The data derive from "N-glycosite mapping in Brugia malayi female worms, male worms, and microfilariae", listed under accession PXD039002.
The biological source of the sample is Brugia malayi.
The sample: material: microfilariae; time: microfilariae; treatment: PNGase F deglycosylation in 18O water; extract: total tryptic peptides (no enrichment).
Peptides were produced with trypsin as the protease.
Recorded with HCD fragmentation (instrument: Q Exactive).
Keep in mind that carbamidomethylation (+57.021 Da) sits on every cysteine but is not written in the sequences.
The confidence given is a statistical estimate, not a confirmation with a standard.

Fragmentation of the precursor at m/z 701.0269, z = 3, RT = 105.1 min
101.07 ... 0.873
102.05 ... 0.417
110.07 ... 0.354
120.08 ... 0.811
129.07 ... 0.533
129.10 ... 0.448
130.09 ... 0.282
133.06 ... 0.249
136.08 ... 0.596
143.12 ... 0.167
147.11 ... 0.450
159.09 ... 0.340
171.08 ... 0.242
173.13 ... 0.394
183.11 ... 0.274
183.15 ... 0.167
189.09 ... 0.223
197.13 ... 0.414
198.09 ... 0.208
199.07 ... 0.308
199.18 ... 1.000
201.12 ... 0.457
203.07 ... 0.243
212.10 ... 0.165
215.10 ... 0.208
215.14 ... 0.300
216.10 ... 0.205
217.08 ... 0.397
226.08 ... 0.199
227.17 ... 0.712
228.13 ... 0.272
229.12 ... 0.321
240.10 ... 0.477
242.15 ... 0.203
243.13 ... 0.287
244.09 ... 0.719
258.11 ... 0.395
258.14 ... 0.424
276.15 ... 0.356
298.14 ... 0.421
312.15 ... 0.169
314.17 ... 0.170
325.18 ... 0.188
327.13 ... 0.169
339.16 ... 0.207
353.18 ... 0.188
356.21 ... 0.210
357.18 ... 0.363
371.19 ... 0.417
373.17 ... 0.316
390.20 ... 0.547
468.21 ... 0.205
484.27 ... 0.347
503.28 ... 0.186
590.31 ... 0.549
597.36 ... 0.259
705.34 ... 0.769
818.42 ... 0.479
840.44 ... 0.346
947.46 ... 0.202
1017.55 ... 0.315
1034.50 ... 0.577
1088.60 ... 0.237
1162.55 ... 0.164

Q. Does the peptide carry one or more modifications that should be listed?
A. No modification to report.

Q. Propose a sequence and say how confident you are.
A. {"ILEQIDQVQSEIDSLNEK": "secure"}

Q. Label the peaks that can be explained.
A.
y1: 147.11
y2: 276.15
y3: 390.20
y4: 503.28
y5: 590.31
y6: 705.34
y7: 818.42
y8: 947.46
y9: 1034.50
y10: 1162.55
b2: 227.17
b3: 356.21
b4: 484.27
b5: 597.36
b7: 840.44
y1-H2O: 129.10
y1-NH3: 130.09
y2-H2O: 258.14
y3-NH3: 373.17
a2: 199.18
internal LEQ-H2O: 353.18
internal QID: 357.18
internal LEQ: 371.19
Q immonium: 101.07
E immonium: 102.05

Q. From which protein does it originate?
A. BMA-SPR-2 (Bma-spr-2, A0A0H5SBS3), residues 32 to 49.

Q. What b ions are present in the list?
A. b2, b3, b4, b5 and b7.